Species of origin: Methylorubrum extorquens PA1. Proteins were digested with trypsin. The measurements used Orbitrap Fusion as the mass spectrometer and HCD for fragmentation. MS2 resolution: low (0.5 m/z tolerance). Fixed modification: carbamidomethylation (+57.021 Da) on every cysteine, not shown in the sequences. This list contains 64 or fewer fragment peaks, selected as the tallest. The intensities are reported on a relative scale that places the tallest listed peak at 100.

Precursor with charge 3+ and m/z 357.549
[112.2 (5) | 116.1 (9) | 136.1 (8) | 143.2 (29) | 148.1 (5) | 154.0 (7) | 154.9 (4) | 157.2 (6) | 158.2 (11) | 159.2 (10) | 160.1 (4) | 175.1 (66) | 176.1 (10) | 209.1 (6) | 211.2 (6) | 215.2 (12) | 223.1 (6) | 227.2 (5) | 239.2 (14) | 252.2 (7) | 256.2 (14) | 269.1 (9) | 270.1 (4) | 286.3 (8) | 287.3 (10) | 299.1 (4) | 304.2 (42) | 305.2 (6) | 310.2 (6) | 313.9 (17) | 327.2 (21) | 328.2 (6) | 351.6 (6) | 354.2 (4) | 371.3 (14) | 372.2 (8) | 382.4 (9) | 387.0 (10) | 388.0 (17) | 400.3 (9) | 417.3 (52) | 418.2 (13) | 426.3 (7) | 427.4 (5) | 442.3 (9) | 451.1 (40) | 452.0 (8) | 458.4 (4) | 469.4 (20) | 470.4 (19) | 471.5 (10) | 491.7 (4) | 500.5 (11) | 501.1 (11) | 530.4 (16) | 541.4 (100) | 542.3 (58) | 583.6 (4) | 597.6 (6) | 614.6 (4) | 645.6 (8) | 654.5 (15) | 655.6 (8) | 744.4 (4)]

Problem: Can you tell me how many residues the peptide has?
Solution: 9 residues in total.

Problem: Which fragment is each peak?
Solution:
175.1: y1 +R
304.2: y2 +E
417.3: y3 +L
530.4: y4 +I
645.6: y5 +D
744.4: y6 +V
451.1: y7²⁺ +R
500.5: y8²⁺ +V
327.2: b3 +AVR
426.3: b4 +V
541.4: b5 +D
654.5: b6 +I
157.2: y1-H2O
158.2: y1-NH3
286.3: y2-H2O
287.3: y2-NH3
400.3: y3-NH3
310.2: b3-NH3
143.2: a2
418.2: y3 iso1

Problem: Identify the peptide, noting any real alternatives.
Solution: AVRVDILER, 99%

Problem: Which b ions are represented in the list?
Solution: b3, b4, b5 and b6.

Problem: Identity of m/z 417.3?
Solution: The ion at m/z 417.3 is y3, corresponding to the last 3 residues (LER), charge 1+.

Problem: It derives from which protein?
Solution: Helicase (KEC54_25305, A0AAX3WGI2), residues 750 to 758 (not unique: other genes encoding it, 1).